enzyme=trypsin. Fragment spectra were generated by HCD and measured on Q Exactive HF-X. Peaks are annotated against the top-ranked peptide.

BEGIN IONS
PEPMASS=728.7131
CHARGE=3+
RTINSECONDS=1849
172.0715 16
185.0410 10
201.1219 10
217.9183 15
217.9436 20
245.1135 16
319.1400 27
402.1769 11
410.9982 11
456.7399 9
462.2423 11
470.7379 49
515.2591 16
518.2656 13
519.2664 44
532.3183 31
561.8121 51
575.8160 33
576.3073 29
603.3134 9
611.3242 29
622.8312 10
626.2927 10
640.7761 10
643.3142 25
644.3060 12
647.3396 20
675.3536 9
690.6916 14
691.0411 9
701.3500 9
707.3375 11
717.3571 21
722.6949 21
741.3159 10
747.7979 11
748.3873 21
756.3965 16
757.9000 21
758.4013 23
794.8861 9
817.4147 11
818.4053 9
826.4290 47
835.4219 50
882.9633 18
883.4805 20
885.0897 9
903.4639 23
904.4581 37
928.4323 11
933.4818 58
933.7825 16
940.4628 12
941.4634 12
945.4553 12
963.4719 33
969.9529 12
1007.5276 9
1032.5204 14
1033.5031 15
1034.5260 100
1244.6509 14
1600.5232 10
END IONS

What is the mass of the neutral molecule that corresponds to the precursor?
The m/z less the proton mass (1.00728), all multiplied by 3, is 2183.117 Da.

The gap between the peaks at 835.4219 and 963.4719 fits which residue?
The match is glutamine (Q): gap 128.0500, residue mass 128.0586.

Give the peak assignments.
532.3183 [y5] | 647.3396 [y6 +D] | 748.3873 [y7 +T] | 835.4219 [y8 +S] | 963.4719 [y9 +Q] | 1034.5260 [y10 +A] | 1244.6509 [y12 +PI] | 622.8312 [y12 2+] | 757.9000 [y14 2+ +RN] | 882.9633 [y16 2+ +LH] | 933.4818 [y17 2+ +T] | 690.6916 [y19 3+ +GF] | 172.0715 [b2 +NG] | 319.1400 [b3 +F] | 826.4290 [b7] | 940.4628 [b8 +N] | 470.7379 [b8 2+] | 519.2664 [b9 2+ +P] | 575.8160 [b10 2+ +I] | 611.3242 [b11 2+ +A] | 675.3536 [b12 2+ +Q] | 817.4147 [y8-H2O] | 818.4053 [y8-NH3] | 945.4553 [y9-H2O] | 402.1769 [b4-H2O] | 515.2591 [b5-H2O] | 722.6949 [p-H2O 3+] | 758.4013 [y14 2+ 13C] | 941.4634 [b8 13C]

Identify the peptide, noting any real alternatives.
NGFTLHRNPIAQSTDGARTK
Confidence in the match: 99%